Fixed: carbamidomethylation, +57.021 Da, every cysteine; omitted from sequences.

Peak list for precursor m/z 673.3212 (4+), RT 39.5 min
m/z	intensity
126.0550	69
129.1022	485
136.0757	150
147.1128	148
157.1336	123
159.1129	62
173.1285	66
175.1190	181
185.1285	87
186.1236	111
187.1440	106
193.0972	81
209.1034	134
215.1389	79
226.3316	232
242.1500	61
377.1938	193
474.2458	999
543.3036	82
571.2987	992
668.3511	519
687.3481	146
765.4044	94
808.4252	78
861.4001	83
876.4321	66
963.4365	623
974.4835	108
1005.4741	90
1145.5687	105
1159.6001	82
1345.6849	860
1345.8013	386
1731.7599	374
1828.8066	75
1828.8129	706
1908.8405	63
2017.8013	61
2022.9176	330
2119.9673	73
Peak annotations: 474.2458 (b5); 571.2987 (b6); 1828.8129 (y15); 963.4365 (y16 2+); 668.3511 (b7); 1731.7599 (y14); 2022.9176 (y17); 377.1938 (b4); 175.1190 (y1); 209.1034 (b2); 157.1336 (int(LA-CO)); 765.4044 (b8); 185.1285 (int(LA)); 543.3036 (a6); 2119.9673 (y18); 1908.8405 (y16-NH3)
Likeliest peptide: AHPAPPPPPPPQEEEEERGECLAR - 90%
PTMs: only the fixed ones
Monoisotopic mass: 2689.2555 Da
Precursor mass error: +0.1 ppm
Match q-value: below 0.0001
Source protein: Amyloid-beta A4 precursor protein-binding family A member 1 (Apba1, O35430)
Position in protein: 55-78
Organism: Rattus norvegicus
Residues whose order the peaks leave open: A1-H2, P3-A4, P11-A23

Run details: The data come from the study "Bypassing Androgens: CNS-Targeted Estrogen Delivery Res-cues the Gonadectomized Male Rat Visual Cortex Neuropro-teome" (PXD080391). The analysed material came from Rattus norvegicus. The protease used was trypsin. Measured on Orbitrap Exploris 480.